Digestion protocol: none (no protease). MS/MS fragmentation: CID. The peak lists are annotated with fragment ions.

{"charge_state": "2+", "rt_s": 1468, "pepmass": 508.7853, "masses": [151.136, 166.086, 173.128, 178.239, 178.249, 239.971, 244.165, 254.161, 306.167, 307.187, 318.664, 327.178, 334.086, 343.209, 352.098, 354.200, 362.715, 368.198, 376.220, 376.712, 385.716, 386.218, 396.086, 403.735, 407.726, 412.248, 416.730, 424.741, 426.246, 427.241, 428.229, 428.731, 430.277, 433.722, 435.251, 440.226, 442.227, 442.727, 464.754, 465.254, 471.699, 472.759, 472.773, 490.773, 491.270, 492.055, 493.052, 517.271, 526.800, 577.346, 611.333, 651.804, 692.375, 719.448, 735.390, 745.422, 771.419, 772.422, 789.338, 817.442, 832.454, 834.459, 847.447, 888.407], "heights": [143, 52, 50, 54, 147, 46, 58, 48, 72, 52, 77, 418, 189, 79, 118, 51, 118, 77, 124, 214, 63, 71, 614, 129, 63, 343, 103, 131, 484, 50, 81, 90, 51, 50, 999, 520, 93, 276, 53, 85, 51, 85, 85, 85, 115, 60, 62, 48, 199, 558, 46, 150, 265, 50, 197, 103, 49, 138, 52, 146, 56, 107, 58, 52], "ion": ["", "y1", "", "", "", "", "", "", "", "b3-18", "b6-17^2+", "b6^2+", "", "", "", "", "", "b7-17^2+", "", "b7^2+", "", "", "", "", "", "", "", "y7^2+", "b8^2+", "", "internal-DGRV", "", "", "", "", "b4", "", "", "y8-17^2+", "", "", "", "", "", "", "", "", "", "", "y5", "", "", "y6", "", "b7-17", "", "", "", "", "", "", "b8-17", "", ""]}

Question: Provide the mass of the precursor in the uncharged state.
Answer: Applying (m/z − 1.00728) × 2 yields 1015.556 Da.

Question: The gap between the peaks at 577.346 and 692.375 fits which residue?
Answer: The difference is 115.029, which corresponds to aspartate (D), residue mass 115.027.

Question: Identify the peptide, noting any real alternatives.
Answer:
- APRDGRVVF 0.99

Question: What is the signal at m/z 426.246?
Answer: You are looking at b8^2+ at m/z 426.246, which corresponds to the first 8 residues (APRDGRVV), charge 2+.